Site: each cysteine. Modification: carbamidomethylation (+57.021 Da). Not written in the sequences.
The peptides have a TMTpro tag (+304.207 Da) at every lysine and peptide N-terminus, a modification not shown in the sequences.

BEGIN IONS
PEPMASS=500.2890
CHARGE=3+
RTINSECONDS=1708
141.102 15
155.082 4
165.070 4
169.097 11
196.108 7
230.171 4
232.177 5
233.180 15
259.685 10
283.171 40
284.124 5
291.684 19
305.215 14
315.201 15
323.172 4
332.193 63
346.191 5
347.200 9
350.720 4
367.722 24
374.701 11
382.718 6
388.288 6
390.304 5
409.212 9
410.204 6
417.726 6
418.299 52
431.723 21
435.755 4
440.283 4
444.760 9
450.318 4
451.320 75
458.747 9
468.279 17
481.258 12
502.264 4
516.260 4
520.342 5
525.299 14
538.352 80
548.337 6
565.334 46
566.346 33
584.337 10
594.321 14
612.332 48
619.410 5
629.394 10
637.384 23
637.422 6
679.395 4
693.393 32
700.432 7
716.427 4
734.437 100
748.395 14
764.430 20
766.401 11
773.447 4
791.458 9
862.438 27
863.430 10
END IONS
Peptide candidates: no peptide assigned
Precursor neutral mass: 1497.845 Da

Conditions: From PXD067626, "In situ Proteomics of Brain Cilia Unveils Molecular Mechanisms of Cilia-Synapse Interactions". Sample: Mus musculus. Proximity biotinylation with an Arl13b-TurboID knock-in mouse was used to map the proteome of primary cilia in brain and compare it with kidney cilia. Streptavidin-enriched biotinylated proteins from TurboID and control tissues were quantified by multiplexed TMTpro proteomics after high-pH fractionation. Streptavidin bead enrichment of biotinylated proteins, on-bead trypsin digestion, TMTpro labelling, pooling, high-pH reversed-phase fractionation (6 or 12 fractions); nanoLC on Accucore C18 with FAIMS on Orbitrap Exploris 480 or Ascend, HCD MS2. Recorded for this sample: extract: streptavidin-enriched biotinylated proteins; fraction: fraction 7. Proteins were cut into peptides with trypsin. Acquired with HCD fragmentation.